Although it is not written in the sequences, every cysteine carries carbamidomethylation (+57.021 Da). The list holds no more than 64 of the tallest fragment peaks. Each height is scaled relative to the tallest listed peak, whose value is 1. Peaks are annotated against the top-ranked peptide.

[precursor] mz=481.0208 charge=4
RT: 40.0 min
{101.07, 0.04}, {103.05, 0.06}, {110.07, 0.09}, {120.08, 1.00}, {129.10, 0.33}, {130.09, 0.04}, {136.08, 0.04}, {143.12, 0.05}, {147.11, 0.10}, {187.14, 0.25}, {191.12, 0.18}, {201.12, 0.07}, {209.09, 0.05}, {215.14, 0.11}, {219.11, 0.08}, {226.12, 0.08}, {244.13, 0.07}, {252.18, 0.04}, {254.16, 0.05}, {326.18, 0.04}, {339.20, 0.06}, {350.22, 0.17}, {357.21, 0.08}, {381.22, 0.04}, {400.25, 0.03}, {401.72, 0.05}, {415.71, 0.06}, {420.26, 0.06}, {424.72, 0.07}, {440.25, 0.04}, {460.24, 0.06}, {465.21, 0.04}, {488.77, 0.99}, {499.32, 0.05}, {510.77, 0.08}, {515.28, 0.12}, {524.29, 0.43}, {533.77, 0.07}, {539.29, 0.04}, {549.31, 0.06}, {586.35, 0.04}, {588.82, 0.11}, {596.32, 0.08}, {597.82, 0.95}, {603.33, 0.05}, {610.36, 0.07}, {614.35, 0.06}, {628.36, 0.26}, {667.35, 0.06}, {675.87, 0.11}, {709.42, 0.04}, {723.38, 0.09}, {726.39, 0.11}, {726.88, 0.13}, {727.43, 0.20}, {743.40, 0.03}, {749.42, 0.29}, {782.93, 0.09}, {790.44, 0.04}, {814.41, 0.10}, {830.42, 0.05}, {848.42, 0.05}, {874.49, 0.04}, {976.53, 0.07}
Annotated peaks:
120.08 imm(F)
488.77 y9++
597.82 y11++
524.29 y10++
129.10 y1-H2O
628.36 b6
187.14 int(LT-CO)
727.43 b7
191.12 y3++
726.88 y14++ 13C
515.28 y10-H2O++
726.39 y14++
675.87 y13++
215.14 int(LT)
588.82 y11-H2O++
147.11 y1
110.07 imm(H)
782.93 y15++
723.38 y7
219.11 int(FA)
357.21 b3
610.36 b6-H2O
244.13 int(DK)
201.12 a2
976.53 y9
667.35 y13-NH3++
339.20 b3-H2O
254.16 int(PR)
603.33 y17+++
874.49 b8
709.42 b7-H2O
326.18 y9+++
130.09 y1-NH3
381.22 y3
539.29 y5
440.25 y8++
400.25 int(KLTG)
Call: LDKLTGVFAPRPSTGPHK (99%)
Theoretical neutral mass: 1920.0581 Da | Share of listed intensity explained: 78% | Backbone bonds with an ion: 13 of 17 | Order taken from the database: D2-K3, P12-S13, T14-G15, P16-H17

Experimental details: Sample species: Homo sapiens. Sample details: extract: whole proteome; method: triplex SILAC (light/medium/heavy), basic reversed-phase fractionation, Q Exactive; silac mix: light lenalidomide 1 uM, medium lenalidomide 10 uM, heavy DMSO; fraction: 20. MS2 fragmentation method: HCD.